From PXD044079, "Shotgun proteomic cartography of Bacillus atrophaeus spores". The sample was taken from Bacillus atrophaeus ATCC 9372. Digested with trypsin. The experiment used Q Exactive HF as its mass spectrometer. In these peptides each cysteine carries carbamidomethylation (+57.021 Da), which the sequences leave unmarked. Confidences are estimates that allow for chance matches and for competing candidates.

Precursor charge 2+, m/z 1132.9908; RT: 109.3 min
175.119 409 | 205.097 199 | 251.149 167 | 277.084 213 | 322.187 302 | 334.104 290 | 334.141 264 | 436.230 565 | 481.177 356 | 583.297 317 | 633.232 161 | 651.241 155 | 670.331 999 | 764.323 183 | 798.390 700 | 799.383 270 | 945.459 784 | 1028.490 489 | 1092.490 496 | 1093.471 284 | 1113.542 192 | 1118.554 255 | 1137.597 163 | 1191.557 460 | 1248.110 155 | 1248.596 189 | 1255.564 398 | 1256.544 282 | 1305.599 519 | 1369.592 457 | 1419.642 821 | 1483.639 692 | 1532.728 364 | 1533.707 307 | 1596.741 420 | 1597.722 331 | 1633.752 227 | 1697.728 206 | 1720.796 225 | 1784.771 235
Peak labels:
mz,ion
175.119,y1+
205.097,b2+
277.084,int EM(+15.99)
322.187,y2+
334.104,int GEM(+15.99)
334.141,b3+
436.230,y3+
481.177,b4+
583.297,y4+
651.241,b6-H2O+
670.331,y5+
764.323,b7-H2O+
798.390,y6+
945.459,y7+
1028.490,y8-CH4SO+
1092.490,y8+
1191.557,y9-CH4SO+
1255.564,y9+
1305.599,y10-CH4SO+
1369.592,y10+
1419.642,y11-CH4SO+
1483.639,y11+
1532.728,y12-CH4SO+
1596.741,y12+
1720.796,y14-CH4SO+
Top hit: FGEM(+15.99)STLNNYM(+15.99)FQSFNFR (99%)
Chemical formula: C101H141N25O31S2
Theoretical neutral mass: 2263.9667 Da
Explained intensity: 76%
Cleavages seen: 15 of 17
Protein match: Manganese (Mn) catalase (BATR1942_04810, A0ABM5LVJ7)
Position in protein: 34-51
Protein's organism: Bacillus atrophaeus
Precursor neutral mass: 2263.967 Da
Residues the ladder does not order: F1-G2, S5-T6